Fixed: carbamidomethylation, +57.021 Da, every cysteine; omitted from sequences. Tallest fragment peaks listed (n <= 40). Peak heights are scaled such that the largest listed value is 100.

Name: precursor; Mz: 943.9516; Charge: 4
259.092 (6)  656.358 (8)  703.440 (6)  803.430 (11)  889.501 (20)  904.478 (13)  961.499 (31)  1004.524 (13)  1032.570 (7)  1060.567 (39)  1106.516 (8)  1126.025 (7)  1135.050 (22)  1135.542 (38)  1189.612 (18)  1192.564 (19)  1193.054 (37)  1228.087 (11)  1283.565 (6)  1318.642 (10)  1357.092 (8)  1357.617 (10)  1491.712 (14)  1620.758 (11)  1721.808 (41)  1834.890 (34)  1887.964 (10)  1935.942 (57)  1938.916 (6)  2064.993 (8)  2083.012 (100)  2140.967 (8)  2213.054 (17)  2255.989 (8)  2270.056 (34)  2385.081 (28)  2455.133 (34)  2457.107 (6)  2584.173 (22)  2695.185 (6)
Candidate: LGLDKEFTGVEEADGEFTLTEAAETDDGERRPFK
Reliability: secure, 99%
PTMs: none
Elemental formula: C163H250N42O61
Mass error: +0.6 ppm
Precursor neutral mass: 3771.777 Da
Matched peaks:
259.092 (6) [internal EE]  656.358 (8) [b_6+]  703.440 (6) [y_5+]  803.430 (11) [b_7+]  889.501 (20) [y_7+]  904.478 (13) [b_8+]  961.499 (31) [b_9+]  1004.524 (13) [y_8+]  1032.570 (7) [a_10+]  1060.567 (39) [b_10+]  1106.516 (8) [y_19++]  1126.025 (7) [y_20-H2O++]  1135.050 (22) [y_20++]  1135.542 (38) [y_20++ 13C]  1189.612 (18) [b_11+]  1192.564 (19) [y_21++]  1193.054 (37) [unknown]  1228.087 (11) [y_22++]  1283.565 (6) [unknown]  1318.642 (10) [b_12+]  1357.092 (8) [unknown]  1357.617 (10) [unknown]  1491.712 (14) [y_13+]  1620.758 (11) [y_14+]  1721.808 (41) [y_15+]  1834.890 (34) [y_16+]  1887.964 (10) [unknown]  1935.942 (57) [y_17+]  1938.916 (6) [b_18+]  2064.993 (8) [y_18-H2O+]  2083.012 (100) [y_18+]  2140.967 (8) [unknown]  2213.054 (17) [unknown]  2255.989 (8) [unknown]  2270.056 (34) [unknown]  2385.081 (28) [unknown]  2455.133 (34) [y_22+]  2457.107 (6) [unknown]  2584.173 (22) [y_23+]  2695.185 (6) [y_24-H2O+]

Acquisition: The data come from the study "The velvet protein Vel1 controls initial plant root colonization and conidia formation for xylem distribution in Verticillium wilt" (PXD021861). Organism: Verticillium dahliae JR2. Experimental condition: strain: JR2; material: mycelium; medium: potato dextrose medium; time: 72 h growth; extract: GFP-Trap affinity pull-down. The digest was prepared with trypsin. Source instrument: Q Exactive HF. The peak lists were processed by MaxQuant, which moves fragments of known charge to their 1+ m/z.